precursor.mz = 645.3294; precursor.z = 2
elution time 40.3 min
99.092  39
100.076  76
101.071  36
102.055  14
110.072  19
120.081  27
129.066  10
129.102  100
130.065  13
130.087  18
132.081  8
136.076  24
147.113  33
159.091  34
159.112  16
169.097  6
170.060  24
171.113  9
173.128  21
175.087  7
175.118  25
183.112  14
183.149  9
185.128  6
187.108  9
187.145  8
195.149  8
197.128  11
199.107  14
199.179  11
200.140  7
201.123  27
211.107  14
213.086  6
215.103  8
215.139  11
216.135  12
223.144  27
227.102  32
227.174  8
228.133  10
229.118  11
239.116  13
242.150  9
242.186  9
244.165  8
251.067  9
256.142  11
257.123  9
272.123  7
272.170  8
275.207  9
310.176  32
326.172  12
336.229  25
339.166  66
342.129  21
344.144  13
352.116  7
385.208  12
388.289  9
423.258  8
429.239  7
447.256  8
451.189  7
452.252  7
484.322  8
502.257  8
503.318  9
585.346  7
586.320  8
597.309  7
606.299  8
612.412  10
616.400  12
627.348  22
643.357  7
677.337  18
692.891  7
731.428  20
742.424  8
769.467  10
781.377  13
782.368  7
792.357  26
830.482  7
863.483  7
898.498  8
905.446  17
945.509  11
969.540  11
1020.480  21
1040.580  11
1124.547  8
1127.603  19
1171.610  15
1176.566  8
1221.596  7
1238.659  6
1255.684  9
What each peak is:
mz,ion
101.071,Imm-Q
159.091,Imm-W
171.113,b2
175.118,y1
242.186,a3
385.208,b4
606.299,y4
677.337,y5
792.357,y6
905.446,y7
1020.480,y8
1176.566,y10
Top candidate: LGVDLDAQTW(ox)R, probability 70%
Precursor neutral mass: 1288.644 Da

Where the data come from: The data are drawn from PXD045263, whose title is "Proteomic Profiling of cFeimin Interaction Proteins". organism=Homo sapiens. Recorded for this sample: strain: HSkMC; material: skeletal muscle cells; genotype: overexpression of Flag-tagged cFeimin; treatment: adenoviral infection; bait Flag-cFeimin; time: 48 h differentiation; extract: anti-Flag (DYKDDDK) agarose pull-down; fraction: gel region 75-150 kDa. The proteins underwent trypsin digestion. Setup: Orbitrap Fusion, HCD.